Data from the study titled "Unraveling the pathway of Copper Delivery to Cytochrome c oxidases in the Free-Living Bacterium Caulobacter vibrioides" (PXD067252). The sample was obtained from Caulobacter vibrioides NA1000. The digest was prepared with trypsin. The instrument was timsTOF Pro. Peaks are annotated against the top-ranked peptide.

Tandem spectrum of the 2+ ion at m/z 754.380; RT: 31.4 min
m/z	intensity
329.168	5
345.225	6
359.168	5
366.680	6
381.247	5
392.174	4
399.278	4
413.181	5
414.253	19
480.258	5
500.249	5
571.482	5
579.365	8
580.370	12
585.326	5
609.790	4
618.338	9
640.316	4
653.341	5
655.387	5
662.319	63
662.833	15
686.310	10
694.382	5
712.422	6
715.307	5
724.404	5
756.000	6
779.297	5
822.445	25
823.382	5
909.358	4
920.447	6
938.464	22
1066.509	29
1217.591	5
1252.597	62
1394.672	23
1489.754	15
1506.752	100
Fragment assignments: 399.28 (y3-NH3+), 579.37 (y4+), 662.32 (y10++), 686.31 (b6+), 694.38 (y5+), 822.45 (y6+), 920.45 (y7-NH3+), 1066.51 (y8+), 1252.60 (y9+), 1394.67 (y11+)
Peptide call: LAAWEDQDYLKR
Reliability: 0.99
Elemental formula: C68H102N18O21; Calculated monoisotopic mass: 1506.7467 Da; Protein's organism: Caulobacter vibrioides; Termini: one end was not made by the enzyme